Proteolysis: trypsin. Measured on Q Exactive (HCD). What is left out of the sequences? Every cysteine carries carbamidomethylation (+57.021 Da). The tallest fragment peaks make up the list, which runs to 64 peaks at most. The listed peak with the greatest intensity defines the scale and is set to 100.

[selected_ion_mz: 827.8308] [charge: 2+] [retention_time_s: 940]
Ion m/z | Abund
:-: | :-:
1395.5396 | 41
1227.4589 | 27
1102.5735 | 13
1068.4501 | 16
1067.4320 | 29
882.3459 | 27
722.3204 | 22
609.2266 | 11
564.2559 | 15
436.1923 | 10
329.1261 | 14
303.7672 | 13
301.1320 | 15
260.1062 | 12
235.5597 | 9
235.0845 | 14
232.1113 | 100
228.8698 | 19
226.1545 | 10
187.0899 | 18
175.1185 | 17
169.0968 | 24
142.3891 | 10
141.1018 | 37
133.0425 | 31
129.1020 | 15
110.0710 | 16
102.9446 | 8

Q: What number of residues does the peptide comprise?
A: A total of 15 residues.

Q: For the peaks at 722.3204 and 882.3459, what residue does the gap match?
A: The residue mass of cysteine (C) with carbamidomethylation is 160.0306, which matches the gap of 160.0255.

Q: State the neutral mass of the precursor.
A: With 1.00728 as the proton mass, (m/z − 1.00728) × 2 = 1653.647 Da.

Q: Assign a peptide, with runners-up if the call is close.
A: CVPACGQCGTGATCR, 99%

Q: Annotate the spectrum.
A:
  175.1185 y1
  436.1923 y3
  564.2559 y5
  722.3204 y7
  882.3459 y8
  1067.4320 y10
  1227.4589 y11
  1395.5396 y13
  260.1062 b2
  133.0425 a1
  232.1113 a2
  141.1018 internal PA-CO
  169.0968 internal PA
  329.1261 internal PAC

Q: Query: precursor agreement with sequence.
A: Referenced to the computed m/z of 827.8313, the error is -0.6 ppm.

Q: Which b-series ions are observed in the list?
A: b2.